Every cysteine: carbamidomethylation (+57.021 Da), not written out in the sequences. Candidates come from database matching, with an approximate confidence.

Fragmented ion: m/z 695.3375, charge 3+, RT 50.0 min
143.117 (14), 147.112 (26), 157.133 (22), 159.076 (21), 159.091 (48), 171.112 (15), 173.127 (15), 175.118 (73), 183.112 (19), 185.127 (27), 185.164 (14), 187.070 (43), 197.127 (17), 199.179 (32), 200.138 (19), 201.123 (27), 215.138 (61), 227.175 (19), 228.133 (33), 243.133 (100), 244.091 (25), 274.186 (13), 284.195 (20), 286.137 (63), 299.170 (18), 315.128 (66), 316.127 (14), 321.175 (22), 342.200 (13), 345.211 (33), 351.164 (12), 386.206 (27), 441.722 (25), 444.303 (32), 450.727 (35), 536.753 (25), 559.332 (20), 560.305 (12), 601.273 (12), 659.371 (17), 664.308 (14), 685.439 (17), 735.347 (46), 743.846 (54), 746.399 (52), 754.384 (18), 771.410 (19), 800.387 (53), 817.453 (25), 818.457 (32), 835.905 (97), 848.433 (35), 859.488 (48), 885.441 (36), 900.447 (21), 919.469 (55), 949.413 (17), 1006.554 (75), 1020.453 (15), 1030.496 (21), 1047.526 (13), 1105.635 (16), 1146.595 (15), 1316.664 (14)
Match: ADQVALVWEGDEPDDIRR (0.99)
Modified residues: none
Elemental formula: C89H138N26O32
Monoisotopic mass: 2082.9970 Da
Mass error: -3.1 ppm
Share of listed intensity explained: 39%
Cleavages seen: 12 of 17
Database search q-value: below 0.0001
Protein match: acetate--CoA ligase (PTTT1_LOCUS20508, A0A8J9T2C2)
Measured neutral mass: 2082.991 Da
Order taken from the database: A1-D2, V7-W8, G10-D11, P13-D14, I16-R17
Peak annotations: y1 = 175.118; y3 = 444.303; y4 = 559.332; y6 = 771.410; y6++ = 386.206; y7 = 900.447; y7++ = 450.727; y9++ = 536.753; y10++ = 601.273; y12++ = 743.846; y13++ = 800.387; y14++ = 835.905; y15++ = 885.441; b2 = 187.070; b3 = 315.128; y6-NH3 = 754.384; y7-H2O++ = 441.722; a2 = 159.076; VAL internal = 284.195; QVA internal = 299.170; W immonium = 159.091
Probably co-isolated: LEVQAIADDISSK, 2+, precursor 694.87. Ions: y1 = 147.112; b2 = 243.133; y3 = 321.175; b3 = 342.200; y6 = 664.308; y7 = 735.347; y8 = 848.433; y9 = 919.469; y10 = 1047.526; y11 = 1146.595

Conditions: The sample analysed here came from Phaeodactylum tricornutum. Experimental condition: material: cells. Peptides were generated by digestion with trypsin. MS/MS acquired on Q Exactive Plus.